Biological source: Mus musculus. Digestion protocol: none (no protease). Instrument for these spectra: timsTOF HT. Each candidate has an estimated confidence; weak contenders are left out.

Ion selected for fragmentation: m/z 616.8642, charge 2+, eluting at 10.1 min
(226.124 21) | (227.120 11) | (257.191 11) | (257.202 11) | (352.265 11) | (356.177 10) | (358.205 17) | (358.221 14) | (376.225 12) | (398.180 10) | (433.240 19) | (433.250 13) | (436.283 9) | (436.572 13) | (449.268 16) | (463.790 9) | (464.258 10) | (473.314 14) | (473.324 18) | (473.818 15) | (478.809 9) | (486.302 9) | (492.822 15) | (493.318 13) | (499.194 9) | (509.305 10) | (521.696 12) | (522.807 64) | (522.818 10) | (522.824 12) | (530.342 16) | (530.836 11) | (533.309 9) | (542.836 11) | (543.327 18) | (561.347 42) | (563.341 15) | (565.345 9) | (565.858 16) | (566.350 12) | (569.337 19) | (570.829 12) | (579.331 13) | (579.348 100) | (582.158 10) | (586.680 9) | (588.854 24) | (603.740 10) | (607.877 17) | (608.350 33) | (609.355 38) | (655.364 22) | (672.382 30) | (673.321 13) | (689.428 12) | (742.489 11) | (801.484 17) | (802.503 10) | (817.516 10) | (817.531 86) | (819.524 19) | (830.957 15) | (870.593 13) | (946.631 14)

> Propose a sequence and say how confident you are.
(ac)-MNKKKKPFLG, 99%

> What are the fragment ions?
{"b3-18": 398.180, "y4": 433.240, "b7^2+": 449.268, "y8^2+": 473.314, "y8^2+ isotope": 473.818, "b8^2+": 522.807, "y9^2+": 530.342, "y5": 561.347, "b9-17^2+": 570.829, "b9^2+": 579.348, "parent-17^2+": 608.350, "b5-17": 655.364, "b5": 672.382, "y6": 689.428, "y7": 817.531}

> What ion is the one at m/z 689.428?
The signal at m/z 689.428 corresponds to y6, namely the last 6 residues (KKPFLG), charge 1+.